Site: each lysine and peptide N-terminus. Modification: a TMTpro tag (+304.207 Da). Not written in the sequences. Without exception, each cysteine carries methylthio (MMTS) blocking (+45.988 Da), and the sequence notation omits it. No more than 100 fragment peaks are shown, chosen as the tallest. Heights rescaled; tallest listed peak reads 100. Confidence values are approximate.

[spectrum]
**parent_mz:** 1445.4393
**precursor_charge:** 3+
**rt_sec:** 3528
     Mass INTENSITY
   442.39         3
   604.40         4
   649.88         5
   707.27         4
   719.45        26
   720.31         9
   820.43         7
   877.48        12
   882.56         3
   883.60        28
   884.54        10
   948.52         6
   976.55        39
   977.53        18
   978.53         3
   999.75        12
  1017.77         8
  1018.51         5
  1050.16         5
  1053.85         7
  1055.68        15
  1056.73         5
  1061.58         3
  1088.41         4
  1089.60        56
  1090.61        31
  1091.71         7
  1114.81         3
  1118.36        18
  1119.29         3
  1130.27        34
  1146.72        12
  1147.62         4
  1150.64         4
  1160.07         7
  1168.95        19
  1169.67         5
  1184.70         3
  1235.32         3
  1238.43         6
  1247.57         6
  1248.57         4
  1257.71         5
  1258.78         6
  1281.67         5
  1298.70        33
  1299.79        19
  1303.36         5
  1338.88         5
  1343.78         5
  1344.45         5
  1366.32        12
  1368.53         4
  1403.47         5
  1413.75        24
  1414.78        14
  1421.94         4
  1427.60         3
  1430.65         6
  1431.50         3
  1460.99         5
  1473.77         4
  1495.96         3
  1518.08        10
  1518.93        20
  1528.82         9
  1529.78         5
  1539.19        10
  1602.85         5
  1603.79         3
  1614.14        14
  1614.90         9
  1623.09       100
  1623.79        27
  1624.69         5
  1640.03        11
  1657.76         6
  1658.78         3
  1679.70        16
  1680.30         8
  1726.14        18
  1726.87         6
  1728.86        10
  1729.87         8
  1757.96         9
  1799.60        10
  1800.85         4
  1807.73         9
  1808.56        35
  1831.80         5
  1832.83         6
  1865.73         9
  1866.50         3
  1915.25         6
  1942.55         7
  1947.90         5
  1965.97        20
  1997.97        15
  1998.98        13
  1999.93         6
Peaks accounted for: 883.60 (y2), 442.39 (y2^2), 1055.68 (y4), 1184.70 (y5), 1298.70 (y6), 649.88 (y6^2), 1413.75 (y7), 1528.82 (y8), 1657.76 (y9), 1728.86 (y10), 1997.97 (y13), 999.75 (y13^2), 1366.32 (y17^2), 1430.65 (y18^2), 1539.19 (y20^2), 1623.09 (y22^2), 1679.70 (y23^2), 1807.73 (y26^2), 1865.73 (y27^2), 1965.97 (y29^2), 604.40 (b3), 719.45 (b4), 820.43 (b5), 877.48 (b6), 976.55 (b7), 1089.60 (b8), 1257.71 (b10), 1473.77 (b12), 1602.85 (b13), 1118.36 (b16^2), 1168.95 (b17^2), 1303.36 (b20^2), 1338.88 (b21^2), 1403.47 (b22^2), 1460.99 (b23^2), 1518.08 (b24^2), 1640.03 (b26^2), 1726.14 (b28^2), 1281.67 (y6-NH3), 720.31 (b4+i), 884.54 (y2+i), 977.53 (b7+i), 1056.73 (y4+i), 1090.61 (b8+i), 1299.79 (y6+i), 1414.78 (y7+i), 1603.79 (b13+i), 1658.78 (y9+i), 1729.87 (y10+i), 1998.98 (y13+i)
Proposed peptides:
1. VTVDTGVIPASEEKAETPTAAEDDNEGDKK at M+1, probability 20%
2. VTVDTGVIPASEEKAETPTAAEDDN[Deamidated]EGDKK, probability 10%
3. anything else, probability 70%
Neutral mass: 4333.296 Da (M+1 peak)

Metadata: Taxon: Homo sapiens. Sample conditions: strain: neuroblastoma cell line expressing inducible ALK-BirA*; material: cells; extract: streptavidin pull-down of biotinylated proteins. For digestion, trypsin was used. Instrument: Orbitrap Fusion Lumos; fragmentation: CID. Expect fragment mass errors of up to 0.5 m/z.